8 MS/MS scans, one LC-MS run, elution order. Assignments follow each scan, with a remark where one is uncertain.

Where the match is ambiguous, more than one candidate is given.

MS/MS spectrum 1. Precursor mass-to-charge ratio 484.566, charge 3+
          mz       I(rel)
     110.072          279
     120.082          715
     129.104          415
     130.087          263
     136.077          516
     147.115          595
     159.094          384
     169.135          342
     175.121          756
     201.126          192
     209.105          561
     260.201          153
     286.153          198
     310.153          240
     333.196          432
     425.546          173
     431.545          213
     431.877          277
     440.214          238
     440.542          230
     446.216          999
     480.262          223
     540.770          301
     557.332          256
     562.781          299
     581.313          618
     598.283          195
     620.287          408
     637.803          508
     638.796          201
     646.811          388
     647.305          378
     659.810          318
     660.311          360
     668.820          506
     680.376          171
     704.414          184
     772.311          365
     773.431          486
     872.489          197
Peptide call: AHTMTDDVTFWK (very high)
Modifications: none; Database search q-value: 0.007
Explained peaks:
imm(F): 120.082
y4: 581.313
y1: 147.115
b2: 209.105
y2: 333.196
y1-H2O: 129.104
imm(W): 159.094
b7: 772.311
imm(H): 110.072
y1-NH3: 130.087
b3: 310.153
y3: 480.262
y5: 680.376

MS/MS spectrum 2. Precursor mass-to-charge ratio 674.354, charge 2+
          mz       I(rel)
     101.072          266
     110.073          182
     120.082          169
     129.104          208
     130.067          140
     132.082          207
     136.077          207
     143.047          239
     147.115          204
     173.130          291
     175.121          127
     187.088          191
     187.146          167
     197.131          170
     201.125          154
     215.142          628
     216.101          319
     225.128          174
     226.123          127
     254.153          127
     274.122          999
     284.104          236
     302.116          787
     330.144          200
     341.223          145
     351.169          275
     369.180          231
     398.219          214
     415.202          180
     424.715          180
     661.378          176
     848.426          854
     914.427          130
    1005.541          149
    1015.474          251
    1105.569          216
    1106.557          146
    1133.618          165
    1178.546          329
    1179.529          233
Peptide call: ELGSLPQEAFEK (low)
Explained peaks:
y7: 848.426
a2: 215.142
imm(Q): 101.072
b4-H2O: 369.180
y10: 1105.569
y1-H2O: 129.104
y1: 147.115
y7^2: 424.715
b2-H2O: 225.128
imm(F): 120.082

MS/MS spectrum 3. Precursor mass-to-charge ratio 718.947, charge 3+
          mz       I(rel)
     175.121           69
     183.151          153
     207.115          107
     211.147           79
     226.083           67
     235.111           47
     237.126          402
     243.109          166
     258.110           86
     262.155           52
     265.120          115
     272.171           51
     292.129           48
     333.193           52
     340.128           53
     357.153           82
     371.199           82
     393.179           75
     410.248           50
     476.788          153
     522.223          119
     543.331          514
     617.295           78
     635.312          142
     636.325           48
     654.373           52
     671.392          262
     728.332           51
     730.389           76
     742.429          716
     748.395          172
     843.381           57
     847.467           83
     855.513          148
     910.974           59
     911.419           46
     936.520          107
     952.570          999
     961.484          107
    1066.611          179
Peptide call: none found

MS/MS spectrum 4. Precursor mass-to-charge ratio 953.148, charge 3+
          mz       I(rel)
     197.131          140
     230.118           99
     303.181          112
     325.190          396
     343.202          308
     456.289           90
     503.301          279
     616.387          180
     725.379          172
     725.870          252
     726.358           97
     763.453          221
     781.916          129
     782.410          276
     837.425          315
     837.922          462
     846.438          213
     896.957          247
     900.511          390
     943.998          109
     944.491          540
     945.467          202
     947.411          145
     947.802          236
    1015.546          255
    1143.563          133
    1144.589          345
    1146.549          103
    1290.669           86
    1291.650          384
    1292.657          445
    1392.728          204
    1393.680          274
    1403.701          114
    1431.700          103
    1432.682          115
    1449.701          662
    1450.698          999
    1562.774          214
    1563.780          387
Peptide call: none found

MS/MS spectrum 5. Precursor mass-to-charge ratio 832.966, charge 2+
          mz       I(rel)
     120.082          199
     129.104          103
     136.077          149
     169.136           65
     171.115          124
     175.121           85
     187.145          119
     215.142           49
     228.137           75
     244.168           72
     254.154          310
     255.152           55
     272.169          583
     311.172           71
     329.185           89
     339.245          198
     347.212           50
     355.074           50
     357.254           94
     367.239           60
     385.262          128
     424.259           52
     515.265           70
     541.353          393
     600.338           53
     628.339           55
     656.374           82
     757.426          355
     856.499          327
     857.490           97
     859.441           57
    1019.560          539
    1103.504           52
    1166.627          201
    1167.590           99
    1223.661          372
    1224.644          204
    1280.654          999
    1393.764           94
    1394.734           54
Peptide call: HLNLGM(ox)NRLNTLPR (very low)
Explained peaks:
b11: 1280.654
y2: 272.169
y3: 385.262
b12: 1393.764
int. LNT: 329.185
y1: 175.121
int. LNT-H2O: 311.172
y5: 600.338

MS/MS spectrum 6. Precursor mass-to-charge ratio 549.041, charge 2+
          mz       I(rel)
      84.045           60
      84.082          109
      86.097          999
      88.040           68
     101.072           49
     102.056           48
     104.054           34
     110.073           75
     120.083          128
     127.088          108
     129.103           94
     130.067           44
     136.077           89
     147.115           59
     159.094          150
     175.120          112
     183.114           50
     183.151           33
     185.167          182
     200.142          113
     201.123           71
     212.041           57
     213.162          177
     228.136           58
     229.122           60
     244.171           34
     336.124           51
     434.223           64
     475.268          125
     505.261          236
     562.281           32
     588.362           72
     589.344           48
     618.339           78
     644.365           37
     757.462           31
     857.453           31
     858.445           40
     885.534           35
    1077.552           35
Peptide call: no reliable match

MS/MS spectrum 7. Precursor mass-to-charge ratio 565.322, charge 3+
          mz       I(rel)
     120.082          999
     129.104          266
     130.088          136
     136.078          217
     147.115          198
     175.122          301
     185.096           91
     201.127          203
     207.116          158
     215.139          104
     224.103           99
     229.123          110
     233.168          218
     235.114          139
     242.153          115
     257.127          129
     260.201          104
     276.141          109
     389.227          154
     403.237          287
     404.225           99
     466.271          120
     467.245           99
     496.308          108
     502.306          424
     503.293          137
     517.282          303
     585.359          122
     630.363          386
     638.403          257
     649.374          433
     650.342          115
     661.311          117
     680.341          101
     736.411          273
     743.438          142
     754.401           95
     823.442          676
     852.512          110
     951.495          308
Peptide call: no reliable match

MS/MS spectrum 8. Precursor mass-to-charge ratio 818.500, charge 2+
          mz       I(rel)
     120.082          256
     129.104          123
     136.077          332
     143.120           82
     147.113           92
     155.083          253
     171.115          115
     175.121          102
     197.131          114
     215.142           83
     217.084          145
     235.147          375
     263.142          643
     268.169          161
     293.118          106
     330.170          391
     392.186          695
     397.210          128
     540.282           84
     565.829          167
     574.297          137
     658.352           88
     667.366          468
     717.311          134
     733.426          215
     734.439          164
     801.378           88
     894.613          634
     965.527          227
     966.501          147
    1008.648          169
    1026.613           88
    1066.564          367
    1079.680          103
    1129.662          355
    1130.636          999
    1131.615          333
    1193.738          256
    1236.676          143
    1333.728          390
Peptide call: unidentified

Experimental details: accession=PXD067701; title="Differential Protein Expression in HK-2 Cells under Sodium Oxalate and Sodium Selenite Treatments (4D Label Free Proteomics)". Taxonomy: Homo sapiens. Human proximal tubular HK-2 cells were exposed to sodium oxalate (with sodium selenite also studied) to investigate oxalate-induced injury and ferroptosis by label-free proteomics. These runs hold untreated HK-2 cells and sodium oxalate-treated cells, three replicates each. Recorded for this sample: strain: HK-2; material: cells. Protease for the digest: trypsin. Which instrument and fragmentation? Q Exactive and HCD.